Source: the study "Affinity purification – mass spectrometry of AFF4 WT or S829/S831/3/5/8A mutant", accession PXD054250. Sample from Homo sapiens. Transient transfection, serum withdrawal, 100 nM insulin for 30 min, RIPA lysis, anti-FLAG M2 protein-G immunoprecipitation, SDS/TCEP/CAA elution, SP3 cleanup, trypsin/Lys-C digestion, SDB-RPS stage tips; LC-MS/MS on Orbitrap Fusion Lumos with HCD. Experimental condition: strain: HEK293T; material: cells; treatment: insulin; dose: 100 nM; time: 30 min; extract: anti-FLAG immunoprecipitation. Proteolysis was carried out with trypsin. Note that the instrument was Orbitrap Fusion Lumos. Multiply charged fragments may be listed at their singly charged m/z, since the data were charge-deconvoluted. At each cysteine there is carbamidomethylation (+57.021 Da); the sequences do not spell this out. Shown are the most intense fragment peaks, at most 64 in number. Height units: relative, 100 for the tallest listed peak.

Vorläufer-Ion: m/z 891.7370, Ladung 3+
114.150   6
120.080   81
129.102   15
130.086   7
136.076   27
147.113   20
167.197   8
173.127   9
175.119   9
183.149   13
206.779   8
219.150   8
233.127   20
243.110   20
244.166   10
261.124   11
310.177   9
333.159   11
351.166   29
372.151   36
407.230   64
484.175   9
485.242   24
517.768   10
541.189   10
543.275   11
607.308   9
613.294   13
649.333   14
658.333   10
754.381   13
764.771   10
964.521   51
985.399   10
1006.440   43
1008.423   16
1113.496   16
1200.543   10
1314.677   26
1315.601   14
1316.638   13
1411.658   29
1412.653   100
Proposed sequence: NQEIQQGEDAFPPSS[Phospho]PLFAEPYK at M+1 (strong, 85%) / NQEIQQGEDAFPPS[Phospho]SPLFAEPYK at M+1 (very weak, 10%)
Modifications: phosphorylation on S15; Formula: C117H171N28O42P; Monoisotopic mass: 2671.1843 Da; Backbone bonds with an ion: 13 of 22; Source protein: AF4/FMR2 family member 4 (AFF4, Q9UHB7); Protein positions: 18-40
Matched peaks for the leading candidate:
immonium F	120.080
y1-H2O	129.102
y1-NH3	130.086
immonium Y	136.076
y1	147.113
internal PY-CO	233.127
b2	243.110
internal PY	261.124
y2	310.177
b3	372.151
y3	407.230
b4	485.242
y5	607.308
b5	613.294
y6	754.381
y8	964.521
b10	1113.496
y10-H2O	1200.543
y12-H3PO4	1314.677
y11	1315.601
y12	1412.653